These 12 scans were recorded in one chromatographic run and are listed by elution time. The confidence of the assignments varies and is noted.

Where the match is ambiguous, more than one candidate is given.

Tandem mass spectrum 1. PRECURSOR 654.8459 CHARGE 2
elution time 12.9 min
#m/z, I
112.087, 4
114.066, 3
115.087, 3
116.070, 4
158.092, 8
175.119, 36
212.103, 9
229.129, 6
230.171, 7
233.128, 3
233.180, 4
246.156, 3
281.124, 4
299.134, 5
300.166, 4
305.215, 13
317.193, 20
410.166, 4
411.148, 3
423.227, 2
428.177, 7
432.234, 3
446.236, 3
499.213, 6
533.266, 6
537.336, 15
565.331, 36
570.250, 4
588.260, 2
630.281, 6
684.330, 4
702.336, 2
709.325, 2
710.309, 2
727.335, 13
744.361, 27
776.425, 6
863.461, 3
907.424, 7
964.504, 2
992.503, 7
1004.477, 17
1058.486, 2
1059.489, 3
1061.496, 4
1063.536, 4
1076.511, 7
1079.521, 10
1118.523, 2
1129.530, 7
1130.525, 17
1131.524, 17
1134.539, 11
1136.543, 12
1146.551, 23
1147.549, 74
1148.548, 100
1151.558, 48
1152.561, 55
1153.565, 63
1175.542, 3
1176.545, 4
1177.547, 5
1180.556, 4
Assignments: y1 at 175.119; y2 at 246.156; y3 at 317.193; y4 at 446.236; y5 at 533.266; y7 at 744.361; y8 at 907.424; b2 at 565.331; b4 at 776.425; b5 at 863.461; b6 at 992.503; b7 at 1063.536; y1-17 at 158.092; y2-17 at 229.129; y3-17 at 300.166; y6-17 at 630.281; y7-17 at 727.335; a2 at 537.336; a6 at 964.504; internal PNS-18 at 281.124; internal PNS at 299.134; internal PNSE at 428.177; internal PNSEA at 499.213; internal PNSEAA at 570.250; imm. R-17 at 112.087; intact tag at 305.215
Proposed sequence: [TMTpro]-PYPNSEAAR
ID confidence: high
Close rivals: -
Modifications: a TMTpro tag on the N-terminus | Error: -1.7 ppm | Bond coverage: 7 of 8 | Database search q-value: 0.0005

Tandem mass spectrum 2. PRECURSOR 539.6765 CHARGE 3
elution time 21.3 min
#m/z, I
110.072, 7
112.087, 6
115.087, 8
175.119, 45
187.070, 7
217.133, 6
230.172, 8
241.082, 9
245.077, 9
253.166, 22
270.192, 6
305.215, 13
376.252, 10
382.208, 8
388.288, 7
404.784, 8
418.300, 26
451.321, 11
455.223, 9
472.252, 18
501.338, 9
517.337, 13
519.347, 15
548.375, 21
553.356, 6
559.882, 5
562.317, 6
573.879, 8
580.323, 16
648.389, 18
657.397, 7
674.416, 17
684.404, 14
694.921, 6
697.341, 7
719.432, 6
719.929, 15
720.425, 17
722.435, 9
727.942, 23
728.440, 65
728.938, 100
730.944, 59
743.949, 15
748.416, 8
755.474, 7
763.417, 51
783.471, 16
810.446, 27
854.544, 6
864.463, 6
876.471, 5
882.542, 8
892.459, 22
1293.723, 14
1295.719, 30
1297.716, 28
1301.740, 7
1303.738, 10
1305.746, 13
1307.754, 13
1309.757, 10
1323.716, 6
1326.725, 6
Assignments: y1 at 175.119; y7^2 at 553.356; y9^2 at 674.416; b2 at 270.192; b6 at 684.404; b7 at 783.471; b8 at 882.542; y10-17^2 at 743.949; b2-17 at 253.166; b3-17 at 382.208; a7 at 755.474; a8 at 854.544; imm. R-17 at 112.087; intact tag at 305.215
Proposed sequence: IRELTAVVQK[TMTpro]R
ID confidence: high
Close rivals: -
Modifications: a TMTpro tag on K10 | Error: +1.1 ppm | Bond coverage: 6 of 10 | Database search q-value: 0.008

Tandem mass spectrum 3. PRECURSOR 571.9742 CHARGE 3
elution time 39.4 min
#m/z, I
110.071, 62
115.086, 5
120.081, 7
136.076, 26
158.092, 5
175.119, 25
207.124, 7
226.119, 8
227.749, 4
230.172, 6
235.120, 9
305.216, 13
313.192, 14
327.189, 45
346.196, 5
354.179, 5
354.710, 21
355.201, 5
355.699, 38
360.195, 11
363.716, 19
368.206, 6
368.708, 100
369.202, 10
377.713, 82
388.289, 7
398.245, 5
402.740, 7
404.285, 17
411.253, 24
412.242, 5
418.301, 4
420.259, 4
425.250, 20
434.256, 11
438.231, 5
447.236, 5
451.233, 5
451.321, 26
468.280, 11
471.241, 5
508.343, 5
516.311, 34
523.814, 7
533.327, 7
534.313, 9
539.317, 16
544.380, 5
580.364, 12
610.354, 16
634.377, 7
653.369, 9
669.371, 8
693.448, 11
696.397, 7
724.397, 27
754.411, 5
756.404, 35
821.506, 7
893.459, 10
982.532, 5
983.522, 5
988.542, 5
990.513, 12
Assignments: y1 at 175.119; y5 at 669.371; y6 at 756.404; y7 at 893.459; y7^2 at 447.236; y8 at 990.513; b1 at 468.280; b2 at 539.317; b3 at 610.354; b4 at 724.397; y1-17 at 158.092; y7-18^2 at 438.231; b6-17^2 at 471.241; a4 at 696.397; internal AANP at 354.179; imm. H at 110.071; imm. F at 120.081; imm. Y at 136.076; intact tag at 305.216
Proposed sequence: [TMTpro]-YAANPHSFVFTR
ID confidence: high
Close rivals: -
Modifications: a TMTpro tag on the N-terminus | Error: +2.8 ppm | Bond coverage: 8 of 11 | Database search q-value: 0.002

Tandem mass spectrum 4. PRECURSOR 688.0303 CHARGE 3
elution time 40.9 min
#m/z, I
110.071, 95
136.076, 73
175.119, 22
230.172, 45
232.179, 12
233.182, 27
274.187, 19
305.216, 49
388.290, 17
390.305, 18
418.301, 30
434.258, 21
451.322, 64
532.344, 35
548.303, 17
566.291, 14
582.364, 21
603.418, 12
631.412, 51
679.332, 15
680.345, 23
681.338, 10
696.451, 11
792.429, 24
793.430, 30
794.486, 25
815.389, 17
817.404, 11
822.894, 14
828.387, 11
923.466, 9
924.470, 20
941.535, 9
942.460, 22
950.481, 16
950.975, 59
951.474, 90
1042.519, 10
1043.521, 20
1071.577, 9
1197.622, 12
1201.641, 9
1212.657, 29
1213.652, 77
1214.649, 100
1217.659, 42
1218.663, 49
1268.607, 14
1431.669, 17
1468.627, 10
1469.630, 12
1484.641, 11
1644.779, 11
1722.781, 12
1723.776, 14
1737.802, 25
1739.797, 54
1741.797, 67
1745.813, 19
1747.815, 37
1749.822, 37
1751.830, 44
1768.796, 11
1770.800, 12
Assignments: y1 at 451.322; y8 at 1268.607; y9 at 1431.669; y11 at 1644.779; y11^2 at 822.894; b1 at 418.301; b2 at 532.344; b3 at 631.412; b4 at 794.486; b6 at 1071.577; a1 at 390.305; a3 at 603.418; imm. Y at 136.076; intact tag at 305.216
Proposed sequence: [TMTpro]-INVYYNESSSQK[TMTpro] with a sodium ion in place of a proton (+21.982 Da); the site is not settled
ID confidence: fairly high
Close rivals: -

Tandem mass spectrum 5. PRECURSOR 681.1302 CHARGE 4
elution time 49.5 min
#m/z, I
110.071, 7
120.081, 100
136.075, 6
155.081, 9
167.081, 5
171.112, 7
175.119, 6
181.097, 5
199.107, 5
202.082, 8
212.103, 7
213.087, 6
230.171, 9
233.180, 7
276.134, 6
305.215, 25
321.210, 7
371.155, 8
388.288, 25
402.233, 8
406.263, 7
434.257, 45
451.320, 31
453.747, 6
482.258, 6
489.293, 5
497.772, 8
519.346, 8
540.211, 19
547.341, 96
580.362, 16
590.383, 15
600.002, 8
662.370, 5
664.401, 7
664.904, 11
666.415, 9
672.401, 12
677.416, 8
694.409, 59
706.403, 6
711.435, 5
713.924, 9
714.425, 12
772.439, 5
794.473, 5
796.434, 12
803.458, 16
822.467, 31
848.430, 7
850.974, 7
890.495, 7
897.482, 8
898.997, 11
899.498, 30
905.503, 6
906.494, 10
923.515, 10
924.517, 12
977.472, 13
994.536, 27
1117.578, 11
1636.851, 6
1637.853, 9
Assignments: y1 at 451.320; y2 at 580.362; y4 at 796.434; y5 at 897.482; y6 at 994.536; y6^2 at 497.772; y7^2 at 713.924; y11^2 at 898.997; b1 at 434.257; b2 at 547.341; b3 at 694.409; b4 at 822.467; b5 at 923.515; b5-18 at 905.503; b5-17 at 906.494; a1 at 406.263; a2 at 519.346; a3 at 666.415; a4 at 794.473; internal PG at 155.081; internal TP-28 at 171.112; internal TP-18 at 181.097; internal TP at 199.107; internal FQ at 276.134; internal PGTD at 371.155; internal GTDK[TMTpro] at 706.403; internal PGTDK[TMTpro] at 803.458; imm. F at 120.081; intact tag at 305.215; y7^2 isotope at 714.425; y11^2 isotope at 899.498; b5 isotope at 924.517
Proposed sequence: [TMTpro]-ELFQTPGTDK[TMTpro]PTTDEK[TMTpro] at M+2
ID confidence: high
Close rivals: -
Modifications: a TMTpro tag on the N-terminus, a TMTpro tag on K10 and a TMTpro tag on K16 | Bond coverage: 11 of 15 | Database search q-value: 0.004

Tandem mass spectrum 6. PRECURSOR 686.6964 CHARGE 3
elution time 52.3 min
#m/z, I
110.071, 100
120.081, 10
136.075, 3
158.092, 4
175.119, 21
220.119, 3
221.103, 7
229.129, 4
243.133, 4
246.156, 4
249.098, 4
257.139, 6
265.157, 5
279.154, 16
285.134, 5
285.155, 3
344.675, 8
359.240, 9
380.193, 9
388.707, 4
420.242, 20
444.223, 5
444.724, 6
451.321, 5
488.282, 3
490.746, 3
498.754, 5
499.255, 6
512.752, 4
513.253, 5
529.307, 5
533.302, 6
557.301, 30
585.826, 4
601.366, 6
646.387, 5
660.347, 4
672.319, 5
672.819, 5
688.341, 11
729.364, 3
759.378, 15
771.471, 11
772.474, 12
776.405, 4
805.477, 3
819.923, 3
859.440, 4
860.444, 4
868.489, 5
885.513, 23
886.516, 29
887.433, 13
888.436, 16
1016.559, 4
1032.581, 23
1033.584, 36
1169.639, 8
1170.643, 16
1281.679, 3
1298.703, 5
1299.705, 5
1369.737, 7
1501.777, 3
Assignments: y1 at 175.119; y2 at 246.156; y3 at 359.240; y4 at 488.282; y5 at 601.366; y7 at 771.471; y8 at 885.513; y9 at 1032.581; y10 at 1169.639; b1 at 420.242; b2 at 557.301; b2^2 at 279.154; b3 at 688.341; b3^2 at 344.675; b4 at 759.378; b4^2 at 380.193; b5 at 887.433; b5^2 at 444.223; b6^2 at 512.752; y1-17 at 158.092; y2-17 at 229.129; y8-17 at 868.489; a2 at 529.307; a3 at 660.347; a5 at 859.440; internal LE at 243.133; internal HF-28 at 257.139; internal HF at 285.134; internal NGL at 285.155; imm. H at 110.071; imm. F at 120.081; b5^2 isotope at 444.724; b6^2 isotope at 513.253; y7 isotope at 772.474; a5 isotope at 860.444; y8 isotope at 886.516; b5 isotope at 888.436; y9 isotope at 1033.584; y10 isotope at 1170.643
Proposed sequence: [TMTpro]-DHMAQHFNGLLEIAR at M+2
ID confidence: high
Close rivals: -
Modifications: a TMTpro tag on the N-terminus | Bond coverage: 13 of 14 | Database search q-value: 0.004

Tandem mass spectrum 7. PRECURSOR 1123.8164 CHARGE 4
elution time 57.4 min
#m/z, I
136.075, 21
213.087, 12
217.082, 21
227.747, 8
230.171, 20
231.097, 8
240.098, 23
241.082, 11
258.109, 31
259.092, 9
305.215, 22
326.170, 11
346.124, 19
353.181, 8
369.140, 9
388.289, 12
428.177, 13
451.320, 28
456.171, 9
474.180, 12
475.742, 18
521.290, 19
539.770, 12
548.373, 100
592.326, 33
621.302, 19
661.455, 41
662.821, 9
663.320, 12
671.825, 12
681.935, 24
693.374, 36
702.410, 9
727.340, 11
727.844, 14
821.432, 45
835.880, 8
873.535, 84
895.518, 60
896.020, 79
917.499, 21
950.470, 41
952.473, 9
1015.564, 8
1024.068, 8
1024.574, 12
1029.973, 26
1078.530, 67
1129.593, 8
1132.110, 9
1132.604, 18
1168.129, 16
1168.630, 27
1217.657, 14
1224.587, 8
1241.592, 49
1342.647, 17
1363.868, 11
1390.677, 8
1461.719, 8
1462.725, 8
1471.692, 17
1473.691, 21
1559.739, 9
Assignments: y1 at 451.320; y2 at 548.373; y3 at 661.455; y5 at 873.535; y7^2 at 681.935; y11^2 at 895.518; y13^2 at 1024.068; y15^2 at 1132.110; b2 at 521.290; b3 at 592.326; b4 at 693.374; b5 at 821.432; b6 at 950.470; b7 at 1078.530; b8 at 1241.592; b9 at 1342.647; b10 at 1471.692; y13-17^2 at 1015.564; b8-17 at 1224.587; internal PD at 213.087; internal ES at 217.082; internal TE at 231.097; internal QE-18 at 240.098; internal EE-18 at 241.082; internal QE at 258.109; internal EE at 259.092; internal PDL at 326.170; internal ESE at 346.124; internal PSQD at 428.177; internal SEEQ at 474.180; internal DGK[TMTpro]P at 702.410; internal PSQDGK[TMTpro] at 917.499; imm. Y at 136.075; intact tag at 305.215; y11^2 isotope at 896.020; y13^2 isotope at 1024.574; y15^2 isotope at 1132.604
Proposed sequence: [TMTpro]-SEATQEQYTESEEQ[Deamidated]LVASEEQPSQDGK[TMTpro]PDLPK[TMTpro] at M+1
ID confidence: very low
Close rivals: [TMTpro]-SEATQEQYTESEEQLVASEEQ[Deamidated]PSQDGK[TMTpro]PDLPK[TMTpro] at M+1, very low; [TMTpro]-SEATQEQYTESEEQLVASEEQPSQDGK[TMTpro]PDLPK[TMTpro] at M+2, very low; [TMTpro]-SEATQEQYTESEEQLVASEEQPSQ[Deamidated]DGK[TMTpro]PDLPK[TMTpro] at M+1, very low
The extra dalton could be deamidation or an isotope peak.

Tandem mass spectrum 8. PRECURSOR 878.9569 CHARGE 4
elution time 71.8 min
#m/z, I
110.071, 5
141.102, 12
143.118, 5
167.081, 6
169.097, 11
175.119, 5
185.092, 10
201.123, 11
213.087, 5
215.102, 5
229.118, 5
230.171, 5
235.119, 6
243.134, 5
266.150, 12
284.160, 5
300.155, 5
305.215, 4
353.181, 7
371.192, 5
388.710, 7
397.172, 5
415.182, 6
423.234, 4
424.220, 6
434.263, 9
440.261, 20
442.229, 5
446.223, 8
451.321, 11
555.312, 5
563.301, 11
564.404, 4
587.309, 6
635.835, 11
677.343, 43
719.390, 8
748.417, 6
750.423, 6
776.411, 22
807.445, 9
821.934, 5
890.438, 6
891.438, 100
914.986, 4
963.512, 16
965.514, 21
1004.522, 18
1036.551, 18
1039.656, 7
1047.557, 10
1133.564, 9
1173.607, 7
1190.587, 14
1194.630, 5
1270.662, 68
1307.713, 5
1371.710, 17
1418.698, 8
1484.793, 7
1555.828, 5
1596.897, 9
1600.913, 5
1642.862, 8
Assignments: y1 at 175.119; y4 at 440.261; y7 at 750.423; y8 at 807.445; y10 at 965.514; y11 at 1036.551; y12 at 1173.607; y12^2 at 587.309; y13 at 1270.662; y13^2 at 635.835; y14 at 1371.710; y15 at 1484.793; y16 at 1555.828; y17 at 1642.862; y17^2 at 821.934; y19^2 at 914.986; y20^2 at 963.512; y22^2 at 1047.557; b2 at 563.301; b3 at 677.343; b4 at 776.411; b5 at 891.438; b6 at 1004.522; b7 at 1133.564; b8 at 1190.587; b10 at 1418.698; y4-17 at 423.234; a4 at 748.417; internal PA-28 at 141.102; internal PS-18 at 167.081; internal PA at 169.097; internal PS at 185.092; internal DI-28 at 201.123; internal DP at 213.087; internal VD at 215.102; internal DI at 229.118; internal PH at 235.119; internal IE at 243.134; internal PAP at 266.150; internal PSV at 284.160; internal IEG at 300.155; internal PAPS at 353.181; internal PSVS at 371.192; internal DIEG at 415.182; internal NVDI at 442.229; internal PSVSAL at 555.312; imm. H at 110.071; intact tag at 305.215
Proposed sequence: [TMTpro]-EENVDIEGLDPAPSVSALTPHAGTGPVNPPAR at M+1
ID confidence: high
Close rivals: -
Modifications: a TMTpro tag on the N-terminus | Bond coverage: 22 of 31 | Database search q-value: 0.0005

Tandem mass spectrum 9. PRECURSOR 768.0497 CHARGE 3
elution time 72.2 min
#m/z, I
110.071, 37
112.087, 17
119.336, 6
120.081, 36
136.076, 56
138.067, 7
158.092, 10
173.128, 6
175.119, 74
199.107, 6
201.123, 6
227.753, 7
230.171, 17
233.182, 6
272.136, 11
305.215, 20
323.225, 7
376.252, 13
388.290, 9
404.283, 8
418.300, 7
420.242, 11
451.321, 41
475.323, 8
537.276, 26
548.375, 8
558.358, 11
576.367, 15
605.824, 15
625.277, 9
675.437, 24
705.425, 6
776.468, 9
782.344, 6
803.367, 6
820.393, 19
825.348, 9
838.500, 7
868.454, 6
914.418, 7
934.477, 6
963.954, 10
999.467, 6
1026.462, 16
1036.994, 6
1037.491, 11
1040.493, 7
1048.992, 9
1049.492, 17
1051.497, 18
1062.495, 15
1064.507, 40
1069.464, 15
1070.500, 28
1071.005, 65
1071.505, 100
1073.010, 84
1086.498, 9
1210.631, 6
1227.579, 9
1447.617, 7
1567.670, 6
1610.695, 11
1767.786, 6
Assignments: y1 at 175.119; y4 at 537.276; y9 at 1086.498; y10^2 at 625.277; y15^2 at 914.418; y16^2 at 963.954; b1 at 376.252; b2 at 475.323; b3 at 576.367; b4 at 675.437; b5 at 838.500; y1-17 at 158.092; y2-17 at 272.136; y7-17 at 825.348; y9-17 at 1069.464; y12-17 at 1447.617; y13-17 at 1610.695; b3-18 at 558.358; a3 at 548.375; imm. R-17 at 112.087; imm. F at 120.081; imm. Y at 136.076; intact tag at 305.215
Proposed sequence: [TMTpro]-AVTVYTNYPFPGETFNR and a sodium ion in place of a proton (+21.982 Da), position not fixed by the fragments
ID confidence: fairly high
Close rivals: -

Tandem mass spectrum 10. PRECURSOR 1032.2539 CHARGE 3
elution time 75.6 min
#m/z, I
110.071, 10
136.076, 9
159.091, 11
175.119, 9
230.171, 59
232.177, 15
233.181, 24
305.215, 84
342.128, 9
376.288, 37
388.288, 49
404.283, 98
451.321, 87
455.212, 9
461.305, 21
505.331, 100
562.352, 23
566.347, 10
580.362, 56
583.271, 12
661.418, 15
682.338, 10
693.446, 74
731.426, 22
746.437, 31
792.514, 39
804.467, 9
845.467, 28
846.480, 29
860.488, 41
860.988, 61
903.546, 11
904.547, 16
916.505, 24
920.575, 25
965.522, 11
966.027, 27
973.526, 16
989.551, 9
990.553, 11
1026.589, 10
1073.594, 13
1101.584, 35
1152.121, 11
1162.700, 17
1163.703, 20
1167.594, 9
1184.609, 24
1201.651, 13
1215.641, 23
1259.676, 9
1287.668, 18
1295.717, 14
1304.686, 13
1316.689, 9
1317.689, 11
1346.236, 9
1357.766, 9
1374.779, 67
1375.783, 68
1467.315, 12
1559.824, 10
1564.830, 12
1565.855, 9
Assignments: y1 at 451.321; y2 at 580.362; y3 at 693.446; y4 at 792.514; y5 at 920.575; y7 at 1162.700; y9 at 1374.779; b1 at 404.283; b2 at 505.331; b4 at 731.426; b5 at 845.467; b6 at 916.505; b7 at 973.526; b8 at 1101.584; b9 at 1287.668; b10^2 at 860.488; y2-18 at 562.352; y5-17 at 903.546; a1 at 376.288; a8 at 1073.594; a9 at 1259.676; internal PDE at 342.128; internal PDEL at 455.212; internal PDELQ at 583.271; internal PDELQV at 682.338; internal GQWK[TMTpro] at 804.467; imm. W at 159.091; intact tag at 305.215; b10^2 isotope at 860.988; y5-17 isotope at 904.547; y7 isotope at 1163.703; y9 isotope at 1375.783
Proposed sequence: [TMTpro]-VTPENAGQWK[TMTpro]PDELQVLEK[TMTpro] at M+1
ID confidence: fairly high
Close rivals: -
Modifications: a TMTpro tag on the N-terminus, a TMTpro tag on K10 and a TMTpro tag on K19 | Bond coverage: 15 of 18

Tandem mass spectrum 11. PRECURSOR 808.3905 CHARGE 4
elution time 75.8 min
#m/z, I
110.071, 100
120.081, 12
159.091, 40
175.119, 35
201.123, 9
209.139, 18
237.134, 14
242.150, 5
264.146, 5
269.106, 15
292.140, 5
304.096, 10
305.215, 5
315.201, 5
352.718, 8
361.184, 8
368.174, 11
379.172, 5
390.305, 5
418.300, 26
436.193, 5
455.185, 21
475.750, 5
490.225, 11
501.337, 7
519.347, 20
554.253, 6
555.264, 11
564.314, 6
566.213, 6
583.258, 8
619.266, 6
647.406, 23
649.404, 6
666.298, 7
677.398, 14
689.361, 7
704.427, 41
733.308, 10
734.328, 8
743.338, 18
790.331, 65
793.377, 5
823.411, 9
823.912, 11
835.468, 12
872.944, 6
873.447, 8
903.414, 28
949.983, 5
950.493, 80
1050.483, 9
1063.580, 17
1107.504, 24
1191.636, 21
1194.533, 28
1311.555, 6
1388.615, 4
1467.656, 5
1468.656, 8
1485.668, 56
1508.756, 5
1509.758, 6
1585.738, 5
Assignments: y1 at 175.119; y3 at 361.184; y4 at 490.225; y5 at 619.266; y6 at 733.308; y7 at 790.331; y8 at 903.414; y9 at 1050.483; y10 at 1107.504; y10^2 at 554.253; y11 at 1194.533; y12^2 at 666.298; y13 at 1388.615; y14 at 1485.668; y14^2 at 743.338; b1 at 418.300; b2 at 519.347; b3 at 647.406; b4 at 704.427; b5 at 835.468; b6 at 950.493; b7 at 1063.580; b8 at 1191.636; b10 at 1508.756; b11^2 at 823.411; b12^2 at 872.944; b14^2 at 949.983; y14-18 at 1467.656; y14-17 at 1468.656; y14-18^2 at 734.328; b2-18 at 501.337; a1 at 390.305; internal HV-28 at 209.139; internal HV at 237.134; internal IQ at 242.150; internal MH at 269.106; internal PGH at 292.140; internal GMD at 304.096; internal MHV at 368.174; internal PGHS at 379.172; internal PGHSG at 436.193; internal WMH at 455.185; internal PGHSGF at 583.258; imm. H at 110.071; imm. F at 120.081; imm. W at 159.091; intact tag at 305.215; b11^2 isotope at 823.912; b12^2 isotope at 873.447; b10 isotope at 1509.758
Proposed sequence: [TMTpro]-LTQGMDIQWMHVPGHSGFIGNEEADR at M+1
ID confidence: high
Close rivals: -
Modifications: a TMTpro tag on the N-terminus | Bond coverage: 23 of 25 | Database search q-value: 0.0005

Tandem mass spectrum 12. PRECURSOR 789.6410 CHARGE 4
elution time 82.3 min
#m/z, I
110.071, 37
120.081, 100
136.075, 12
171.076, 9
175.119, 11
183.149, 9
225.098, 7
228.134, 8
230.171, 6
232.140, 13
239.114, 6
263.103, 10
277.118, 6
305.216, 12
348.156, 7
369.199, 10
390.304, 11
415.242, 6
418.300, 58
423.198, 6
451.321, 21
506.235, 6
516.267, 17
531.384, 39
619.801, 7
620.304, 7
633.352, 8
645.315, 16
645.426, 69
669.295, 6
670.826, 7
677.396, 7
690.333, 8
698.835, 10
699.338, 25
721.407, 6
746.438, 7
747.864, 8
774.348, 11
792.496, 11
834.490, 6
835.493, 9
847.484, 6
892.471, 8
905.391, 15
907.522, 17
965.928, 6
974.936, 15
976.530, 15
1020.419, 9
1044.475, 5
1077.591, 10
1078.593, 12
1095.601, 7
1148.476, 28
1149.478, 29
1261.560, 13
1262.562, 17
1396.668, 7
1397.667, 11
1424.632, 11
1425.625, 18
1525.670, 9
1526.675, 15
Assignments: y1 at 175.119; y2 at 232.140; y3 at 369.199; y4 at 516.267; y5 at 645.315; y6 at 774.348; y7 at 905.391; y8 at 1020.419; y10 at 1148.476; y11 at 1261.560; y12 at 1424.632; y13 at 1525.670; b1 at 418.300; b2 at 531.384; b3 at 645.426; b4 at 792.496; b5 at 907.522; b7 at 1095.601; y17-17^2 at 965.928; b7-18 at 1077.591; a1 at 390.304; internal SH at 225.098; internal IN at 228.134; internal HT at 239.114; internal FD at 263.103; internal EF at 277.118; internal PTSH at 423.198; imm. H at 110.071; imm. F at 120.081; imm. Y at 136.075; intact tag at 305.216; b7-18 isotope at 1078.593; y10 isotope at 1149.478; y11 isotope at 1262.562; y12 isotope at 1425.625; y13 isotope at 1526.675
Proposed sequence: [TMTpro]-IINFDTSLPTSHTYLGADMEEFHGR
ID confidence: high
Close rivals: -
Modifications: a TMTpro tag on the N-terminus | Error: -0.2 ppm | Bond coverage: 18 of 24 | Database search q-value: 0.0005

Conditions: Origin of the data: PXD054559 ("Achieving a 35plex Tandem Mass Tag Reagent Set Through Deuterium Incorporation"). The sample was taken from Homo sapiens. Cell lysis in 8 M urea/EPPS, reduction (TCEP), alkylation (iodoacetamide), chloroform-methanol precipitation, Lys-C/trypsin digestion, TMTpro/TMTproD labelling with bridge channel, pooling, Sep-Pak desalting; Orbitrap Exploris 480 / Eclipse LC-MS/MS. The sample: material: cells. The sample was digested using trypsin. How were the ions fragmented? By HCD.